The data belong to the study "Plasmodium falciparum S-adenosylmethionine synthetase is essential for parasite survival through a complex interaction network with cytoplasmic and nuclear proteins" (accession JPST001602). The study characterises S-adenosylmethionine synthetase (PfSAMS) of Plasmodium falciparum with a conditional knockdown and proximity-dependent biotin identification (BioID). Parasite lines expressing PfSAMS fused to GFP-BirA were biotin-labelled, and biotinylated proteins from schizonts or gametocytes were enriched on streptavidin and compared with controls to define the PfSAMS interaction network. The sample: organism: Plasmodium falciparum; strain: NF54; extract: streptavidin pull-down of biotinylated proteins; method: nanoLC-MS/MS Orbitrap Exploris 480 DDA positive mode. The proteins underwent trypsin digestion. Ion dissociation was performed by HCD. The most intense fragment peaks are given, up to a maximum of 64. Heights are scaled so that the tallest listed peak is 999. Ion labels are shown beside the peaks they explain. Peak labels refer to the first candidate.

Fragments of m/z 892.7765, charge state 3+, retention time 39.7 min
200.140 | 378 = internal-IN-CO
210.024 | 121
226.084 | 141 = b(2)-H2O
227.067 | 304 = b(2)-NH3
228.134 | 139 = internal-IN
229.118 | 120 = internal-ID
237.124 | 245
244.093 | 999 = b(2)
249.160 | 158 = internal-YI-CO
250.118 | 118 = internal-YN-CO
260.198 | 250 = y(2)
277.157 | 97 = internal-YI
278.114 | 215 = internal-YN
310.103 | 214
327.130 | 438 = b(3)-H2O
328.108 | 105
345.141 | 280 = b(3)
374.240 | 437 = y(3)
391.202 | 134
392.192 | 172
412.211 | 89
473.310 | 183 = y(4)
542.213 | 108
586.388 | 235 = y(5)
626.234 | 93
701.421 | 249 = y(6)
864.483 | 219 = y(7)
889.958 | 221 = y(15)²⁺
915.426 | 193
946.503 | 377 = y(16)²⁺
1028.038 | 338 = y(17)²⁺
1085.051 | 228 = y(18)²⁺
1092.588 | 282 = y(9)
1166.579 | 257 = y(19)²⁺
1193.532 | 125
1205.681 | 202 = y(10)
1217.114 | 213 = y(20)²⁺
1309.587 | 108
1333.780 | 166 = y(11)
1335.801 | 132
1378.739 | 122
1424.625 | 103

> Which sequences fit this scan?
DQTYNYINDSEKIDLYDLVNIK
Chance of being right: 99%
Alternatives: none close

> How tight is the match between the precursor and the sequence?
Calculated m/z: 892.7728; error: +4.1 ppm.

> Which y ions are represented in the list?
y2, y3, y4, y5, y6, y7, y9, y10, y11, y15, y16, y17, y18, y19 and y20.